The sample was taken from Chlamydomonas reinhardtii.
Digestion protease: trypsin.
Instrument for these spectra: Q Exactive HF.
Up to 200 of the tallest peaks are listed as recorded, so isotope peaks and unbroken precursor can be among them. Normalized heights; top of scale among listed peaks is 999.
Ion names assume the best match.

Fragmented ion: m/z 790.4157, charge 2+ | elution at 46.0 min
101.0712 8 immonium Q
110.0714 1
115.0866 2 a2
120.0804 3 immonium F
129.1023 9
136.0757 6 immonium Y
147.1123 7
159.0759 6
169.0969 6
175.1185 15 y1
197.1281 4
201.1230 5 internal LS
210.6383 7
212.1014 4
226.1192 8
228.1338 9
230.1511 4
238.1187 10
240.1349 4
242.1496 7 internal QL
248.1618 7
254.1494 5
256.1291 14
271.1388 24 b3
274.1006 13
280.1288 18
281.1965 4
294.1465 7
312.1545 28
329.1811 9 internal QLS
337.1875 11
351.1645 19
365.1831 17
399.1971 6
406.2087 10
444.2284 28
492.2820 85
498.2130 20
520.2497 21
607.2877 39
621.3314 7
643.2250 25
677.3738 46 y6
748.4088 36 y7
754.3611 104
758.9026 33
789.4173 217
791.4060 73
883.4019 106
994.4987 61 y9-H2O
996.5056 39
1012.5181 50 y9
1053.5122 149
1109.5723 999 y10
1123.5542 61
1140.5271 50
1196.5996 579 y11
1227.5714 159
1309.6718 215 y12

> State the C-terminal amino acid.
Arginine, R.

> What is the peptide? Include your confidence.
AAQLSPTYAFAVANR 99%

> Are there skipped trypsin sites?
It has none.

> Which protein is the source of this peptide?
Uncharacterized protein (CHLRE_12g537550v5, A0A2K3D588), residues 233 to 247.

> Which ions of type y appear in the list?
y1, y6, y7, y9, y10, y11 and y12.